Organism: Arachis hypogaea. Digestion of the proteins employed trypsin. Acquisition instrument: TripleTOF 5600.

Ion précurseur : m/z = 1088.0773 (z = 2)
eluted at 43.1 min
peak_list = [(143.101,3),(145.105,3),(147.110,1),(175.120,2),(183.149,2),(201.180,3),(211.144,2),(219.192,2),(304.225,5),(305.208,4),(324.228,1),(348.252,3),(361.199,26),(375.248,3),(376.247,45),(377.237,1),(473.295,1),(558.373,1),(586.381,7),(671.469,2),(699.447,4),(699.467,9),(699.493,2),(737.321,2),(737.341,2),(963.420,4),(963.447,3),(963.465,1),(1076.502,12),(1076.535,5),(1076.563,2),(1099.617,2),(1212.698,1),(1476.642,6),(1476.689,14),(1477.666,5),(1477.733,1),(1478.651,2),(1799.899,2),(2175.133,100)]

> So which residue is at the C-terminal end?
The residue is arginine (R).

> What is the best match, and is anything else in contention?
(itraq8)-APILPTSDLPENFDWR, 99%

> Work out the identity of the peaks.
2175.133 p | 376.247 b1 | 361.199 y2 | 1476.689 y12 | 1076.502 y8 | 699.467 b4 | 586.381 b3 | 963.420 y7 | 305.208 tag ion | 348.252 a1 | 211.144 int. PI | 737.341 y5 | 1099.617 b8 | 183.149 int. PI-CO | 1799.899 y15 | 671.469 a4 | 175.120 y1 | 1212.698 b9 | 324.228 int. PIL | 473.295 b2

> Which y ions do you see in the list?
y1, y2, y5, y7, y8, y12 and y15.